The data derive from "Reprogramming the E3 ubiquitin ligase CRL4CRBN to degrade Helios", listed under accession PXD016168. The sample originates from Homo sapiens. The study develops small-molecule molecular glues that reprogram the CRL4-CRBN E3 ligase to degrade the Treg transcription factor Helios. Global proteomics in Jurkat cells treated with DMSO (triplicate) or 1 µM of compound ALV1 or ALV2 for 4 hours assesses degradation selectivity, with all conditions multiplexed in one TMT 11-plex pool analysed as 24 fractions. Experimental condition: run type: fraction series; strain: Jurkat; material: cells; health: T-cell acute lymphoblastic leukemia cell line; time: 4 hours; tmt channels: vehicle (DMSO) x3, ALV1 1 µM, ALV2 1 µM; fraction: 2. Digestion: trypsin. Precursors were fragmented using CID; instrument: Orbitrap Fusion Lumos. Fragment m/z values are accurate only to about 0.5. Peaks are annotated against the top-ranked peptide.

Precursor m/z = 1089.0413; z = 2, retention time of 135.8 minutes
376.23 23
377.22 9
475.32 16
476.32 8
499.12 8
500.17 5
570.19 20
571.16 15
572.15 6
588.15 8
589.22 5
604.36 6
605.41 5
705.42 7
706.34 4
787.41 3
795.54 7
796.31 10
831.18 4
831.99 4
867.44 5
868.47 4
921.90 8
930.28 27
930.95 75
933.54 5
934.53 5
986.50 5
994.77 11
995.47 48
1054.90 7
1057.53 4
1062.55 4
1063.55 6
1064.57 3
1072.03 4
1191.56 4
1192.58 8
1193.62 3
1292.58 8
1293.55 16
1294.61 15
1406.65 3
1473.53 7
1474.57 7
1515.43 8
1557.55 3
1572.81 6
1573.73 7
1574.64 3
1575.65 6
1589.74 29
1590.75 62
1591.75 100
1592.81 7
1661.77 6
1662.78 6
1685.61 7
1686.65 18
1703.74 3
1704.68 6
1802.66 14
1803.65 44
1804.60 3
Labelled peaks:
376.23 y1
475.32 y2
499.12 b4-H2O
570.19 b5-H2O
588.15 b5
604.36 y3
705.42 y4
706.34 y4 M+1
795.54 y12²⁺
867.44 b8-H2O
868.47 b8-H2O M+1
930.28 y15²⁺
933.54 y6
986.50 b9
994.77 y16²⁺
1062.55 y7
1191.56 y8
1292.58 y9
1572.81 y12-NH3
1573.73 b14
1574.64 b14 M+1
1589.74 y12
1685.61 b15-NH3
Possible sequences:
#1 [+42.0106]-M[+15.9949]EPTAPSLTEEDLTEVK[+229.1629] - firm, 99%
Modifications: acetylation on the N-terminus, oxidation on M1 and a TMT 6/10/11-plex tag on K17
Share of listed intensity explained: 28%
Cleavages seen: 11 of 16
Neutral mass: 2176.068 Da
Order not fixed by the main ion series: P3-A5, P6-L8, D12-L13